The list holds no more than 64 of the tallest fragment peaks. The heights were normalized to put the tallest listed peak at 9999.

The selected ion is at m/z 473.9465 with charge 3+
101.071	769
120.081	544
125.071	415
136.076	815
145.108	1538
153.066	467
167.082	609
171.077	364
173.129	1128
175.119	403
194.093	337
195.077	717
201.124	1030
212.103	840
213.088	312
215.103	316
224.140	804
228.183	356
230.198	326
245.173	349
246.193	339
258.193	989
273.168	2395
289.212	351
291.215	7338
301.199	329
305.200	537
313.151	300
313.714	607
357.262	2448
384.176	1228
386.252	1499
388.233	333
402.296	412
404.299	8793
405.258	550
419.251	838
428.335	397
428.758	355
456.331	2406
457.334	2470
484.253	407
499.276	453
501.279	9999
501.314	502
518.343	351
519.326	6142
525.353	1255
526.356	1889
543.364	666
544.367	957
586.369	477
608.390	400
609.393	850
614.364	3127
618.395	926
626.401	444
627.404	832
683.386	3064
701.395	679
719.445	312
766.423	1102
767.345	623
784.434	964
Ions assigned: 501.279 b3 | 404.299 y2 | 291.215 y1 | 519.326 y3 | 614.364 b4 | 683.386 b5-18 | 273.168 b1 | 145.108 tag ion | 386.252 b2 | 173.129 int. LS-28 | 201.124 int. LS | 784.434 b6-18 | 618.395 y4 | 101.071 immonium Q | 701.395 b5 | 501.314 y3-18 | 586.369 a4 | 484.253 b3-17 | 245.173 a1 | 215.103 int. VD | 719.445 y5
Rank 1: [+144.1021]-QIDLSTVDLK[+144.1021] [confident, 99%]
Theoretical neutral mass: 1418.8224 Da
Precursor error: -3.3 ppm
Bond coverage: 9 of 9
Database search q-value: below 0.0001
From protein: Mesencephalic astrocyte-derived neurotrophic factor (Manf, Q9CXI5)
Species: Mus musculus
Order taken from the database: none

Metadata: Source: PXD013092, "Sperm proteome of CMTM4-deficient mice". Species sampled: Mus musculus. Sample details: material: sperm; itraq mix: Cmtm4 knockout and wild type. Proteins were subjected to digestion with trypsin. The instrument in this experiment was Q Exactive.